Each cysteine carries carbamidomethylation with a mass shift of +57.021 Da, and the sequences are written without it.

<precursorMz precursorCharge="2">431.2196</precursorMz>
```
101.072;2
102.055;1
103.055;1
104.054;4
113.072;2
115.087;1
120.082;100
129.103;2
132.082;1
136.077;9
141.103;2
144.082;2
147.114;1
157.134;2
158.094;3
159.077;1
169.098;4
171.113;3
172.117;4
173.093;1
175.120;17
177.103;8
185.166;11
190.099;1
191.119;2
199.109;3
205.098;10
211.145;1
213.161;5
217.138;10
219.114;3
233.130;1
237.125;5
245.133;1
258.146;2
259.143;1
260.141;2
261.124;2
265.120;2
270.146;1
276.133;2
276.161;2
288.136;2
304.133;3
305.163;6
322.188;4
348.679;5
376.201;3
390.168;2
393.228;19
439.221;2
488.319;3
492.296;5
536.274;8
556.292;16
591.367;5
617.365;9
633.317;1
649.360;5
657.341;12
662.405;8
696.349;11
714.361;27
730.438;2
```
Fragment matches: {"175.120": "y1", "322.188": "y2", "393.228": "y3", "556.292": "y4", "657.341": "y5", "714.361": "y6", "205.098": "b2", "158.094": "y1-NH3", "305.163": "y2-NH3", "376.201": "y3-NH3", "696.349": "y6-H2O", "348.679": "y6-H2O²⁺", "288.136": "b3-H2O", "177.103": "a2", "159.077": "int. GT", "191.119": "int. AF-CO", "219.114": "int. AF", "237.125": "int. TY-CO", "265.120": "int. TY", "120.082": "F immonium", "136.077": "Y immonium"}
Best match: FGTYAFR (0.99)
Modified residues: none
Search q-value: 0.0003

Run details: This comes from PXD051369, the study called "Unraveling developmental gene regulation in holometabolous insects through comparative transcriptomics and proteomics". Origin (species): Bombyx mori. Recorded for this sample: material: whole animal; time: egg, freshly laid (white); stage: egg. The sample was digested using trypsin. The mass spectrometer used was Orbitrap Exploris 480, with HCD as the fragmentation method.